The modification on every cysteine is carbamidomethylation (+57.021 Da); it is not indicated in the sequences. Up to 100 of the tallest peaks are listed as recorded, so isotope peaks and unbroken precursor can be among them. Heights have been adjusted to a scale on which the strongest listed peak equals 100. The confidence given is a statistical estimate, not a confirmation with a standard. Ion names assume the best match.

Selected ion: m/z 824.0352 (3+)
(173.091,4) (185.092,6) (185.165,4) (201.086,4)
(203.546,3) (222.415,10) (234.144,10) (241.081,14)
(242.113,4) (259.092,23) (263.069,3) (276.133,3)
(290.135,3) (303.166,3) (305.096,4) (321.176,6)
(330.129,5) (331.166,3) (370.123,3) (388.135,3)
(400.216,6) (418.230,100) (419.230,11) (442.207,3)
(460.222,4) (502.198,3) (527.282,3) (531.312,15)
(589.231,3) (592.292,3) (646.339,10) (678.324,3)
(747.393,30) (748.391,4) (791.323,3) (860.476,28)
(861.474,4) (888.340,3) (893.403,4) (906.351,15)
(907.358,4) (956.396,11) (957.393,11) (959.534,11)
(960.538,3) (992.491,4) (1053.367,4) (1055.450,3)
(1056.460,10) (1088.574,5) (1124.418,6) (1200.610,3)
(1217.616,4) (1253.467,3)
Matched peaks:
* 234.144 = y2 +SK
* 321.176 = y3 +S
* 418.230 = y4 +P
* 531.312 = y5 +I
* 646.339 = y6 +D
* 747.393 = y7 +T
* 860.476 = y8 +L
* 959.534 = y9 +V
* 1088.574 = y10 +E
* 1217.616 = y11 +E
* 502.198 = b4
* 589.231 = b5 +S
* 791.323 = b7 +TT
* 906.351 = b8 +D
* 1053.367 = b9 +M[Oxidation]
* 1124.418 = b10 +A
* 1253.467 = b11 +E
* 303.166 = y3-H2O
* 400.216 = y4-H2O
* 1200.610 = y11-NH3
* 888.340 = b8-H2O
* 173.091 = AE-CO internal
* 185.092 = PS internal
* 201.086 = AE internal
* 241.081 = EE-H2O internal
* 259.092 = EE internal
* 263.069 = DM[Oxidation] internal
* 290.135 = STT internal
* 330.129 = AEE internal
* 370.123 = EEE-H2O internal
* 388.135 = EEE internal
* 419.230 = y4 iso1
* 748.391 = y7 iso1
* 861.474 = y8 iso1
* 907.358 = b8 iso1
* 960.538 = y9 iso1
What it could be:
1) M[Oxidation]PQESTTDM[Oxidation]AEEEVLTDIPSSK (0.99)
Precursor mass error: +2.5 ppm
Share of listed intensity explained: 80%
Backbone bonds with an ion: 16 of 21
Protein's organism: Sordaria macrospora
Precursor neutral mass: 2469.084 Da
Residues whose order the peaks leave open: M1-E4, S21-K22

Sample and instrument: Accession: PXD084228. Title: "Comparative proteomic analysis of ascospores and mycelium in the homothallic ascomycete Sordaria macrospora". organism=Sordaria macrospora. Sample details: genotype: wild type; medium: SWG medium. Protein digestion was performed with trypsin. Instrument and fragmentation method: Q Exactive HF, HCD.